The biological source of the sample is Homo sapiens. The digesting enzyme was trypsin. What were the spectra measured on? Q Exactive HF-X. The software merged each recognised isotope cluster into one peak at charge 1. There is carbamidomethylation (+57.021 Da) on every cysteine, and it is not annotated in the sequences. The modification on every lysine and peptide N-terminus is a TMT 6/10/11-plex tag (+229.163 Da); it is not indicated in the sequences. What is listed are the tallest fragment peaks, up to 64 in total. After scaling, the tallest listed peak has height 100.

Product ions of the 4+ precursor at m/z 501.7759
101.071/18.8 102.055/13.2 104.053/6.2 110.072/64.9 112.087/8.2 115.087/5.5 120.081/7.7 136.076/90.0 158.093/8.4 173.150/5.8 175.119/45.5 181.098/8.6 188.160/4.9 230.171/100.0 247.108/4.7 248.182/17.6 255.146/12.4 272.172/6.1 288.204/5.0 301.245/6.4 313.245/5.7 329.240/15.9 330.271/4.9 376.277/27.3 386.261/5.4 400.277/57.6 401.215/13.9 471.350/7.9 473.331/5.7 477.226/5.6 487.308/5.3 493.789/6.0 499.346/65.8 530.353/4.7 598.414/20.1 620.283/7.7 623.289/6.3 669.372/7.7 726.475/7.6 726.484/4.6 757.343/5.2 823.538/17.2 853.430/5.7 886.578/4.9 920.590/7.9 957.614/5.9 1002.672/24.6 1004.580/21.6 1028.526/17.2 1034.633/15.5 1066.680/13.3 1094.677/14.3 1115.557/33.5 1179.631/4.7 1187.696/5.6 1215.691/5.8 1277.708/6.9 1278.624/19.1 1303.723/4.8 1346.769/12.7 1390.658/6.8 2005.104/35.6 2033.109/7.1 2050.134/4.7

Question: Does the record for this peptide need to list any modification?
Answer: None to report.

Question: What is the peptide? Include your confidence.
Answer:
  VAVVQYSGTGQQRPER, 98%

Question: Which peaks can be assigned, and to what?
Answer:
m/z 230.171: intact tag
m/z 136.076: immonium Y
m/z 499.346: b_3
m/z 400.277: b_2
m/z 175.119: y_1
m/z 1115.557: y_10
m/z 598.414: b_4
m/z 1278.624: y_11
m/z 101.071: immonium Q
m/z 1028.526: y_9
m/z 329.240: b_1
m/z 401.215: y_3
m/z 102.055: immonium E
m/z 158.093: y_1-NH3
m/z 112.087: immonium R-NH3
m/z 471.350: a_3
m/z 726.475: b_5
m/z 301.245: a_1
m/z 853.430: y_7-NH3